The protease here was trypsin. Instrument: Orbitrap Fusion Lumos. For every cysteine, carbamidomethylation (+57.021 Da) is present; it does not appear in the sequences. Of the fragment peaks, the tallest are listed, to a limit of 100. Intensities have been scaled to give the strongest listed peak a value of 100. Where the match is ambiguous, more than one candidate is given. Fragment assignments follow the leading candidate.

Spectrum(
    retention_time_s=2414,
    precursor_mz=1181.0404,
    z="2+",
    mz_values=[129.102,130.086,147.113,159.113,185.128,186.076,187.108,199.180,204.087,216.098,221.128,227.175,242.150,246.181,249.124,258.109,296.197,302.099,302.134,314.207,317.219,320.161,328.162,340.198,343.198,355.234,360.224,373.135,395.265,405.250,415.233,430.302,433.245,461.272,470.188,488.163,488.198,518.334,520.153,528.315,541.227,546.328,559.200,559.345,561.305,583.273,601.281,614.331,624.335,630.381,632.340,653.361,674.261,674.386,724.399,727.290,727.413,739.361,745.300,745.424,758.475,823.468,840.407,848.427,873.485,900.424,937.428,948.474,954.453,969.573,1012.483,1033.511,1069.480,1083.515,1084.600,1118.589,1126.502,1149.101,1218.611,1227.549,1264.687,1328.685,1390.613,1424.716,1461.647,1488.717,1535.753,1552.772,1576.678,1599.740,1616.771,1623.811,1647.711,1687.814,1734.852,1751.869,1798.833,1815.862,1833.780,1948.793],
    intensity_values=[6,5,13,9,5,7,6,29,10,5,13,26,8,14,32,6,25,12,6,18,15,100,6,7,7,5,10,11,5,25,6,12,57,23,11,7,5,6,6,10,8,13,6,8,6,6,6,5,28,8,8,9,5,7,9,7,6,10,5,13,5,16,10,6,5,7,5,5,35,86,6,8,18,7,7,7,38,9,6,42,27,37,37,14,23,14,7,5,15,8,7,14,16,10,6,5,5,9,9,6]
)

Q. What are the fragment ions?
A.
  147.11 y1 +K
  246.18 y2 +V
  360.22 y3 +N
  461.27 y4 +T
  624.34 y5 +Y
  739.36 y6 +D
  840.41 y7 +T
  954.45 y8 +N
  1069.48 y9 +N[+0.9840]
  1126.50 y10 +G
  1227.55 y11 +T
  1390.61 y12 +Y
  1461.65 y13 +A
  1576.68 y14 +D
  1647.71 y15 +A
  1833.78 y17 +GE
  1948.79 y18 +D
  227.18 b2 +LI
  314.21 b3 +S
  900.42 b9
  129.10 y1-18
  130.09 y1-17
  343.20 y3-17
  937.43 y8-17
  296.20 b3-18
  395.27 b4-18
  199.18 a2
  258.11 int. GEA
  302.10 int. DGE
  302.13 int. SVD
  373.14 int. DGEA

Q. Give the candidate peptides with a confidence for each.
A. LISVDGEADAYTGN[+0.9840]NTDYTNVK (0.98)

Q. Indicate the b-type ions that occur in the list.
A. b2, b3 and b9.

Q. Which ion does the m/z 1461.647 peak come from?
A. The annotation at m/z 1461.647 is y13, which stands for the last 13 residues (AYTGNNTDYTNVK), charge 1+.

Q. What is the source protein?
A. Secretion protein (CTM53_06745, A0AAJ3RT95), residues 260 to 281 (other genes whose proteins hold it: 2).

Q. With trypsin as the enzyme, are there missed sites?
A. No missed sites.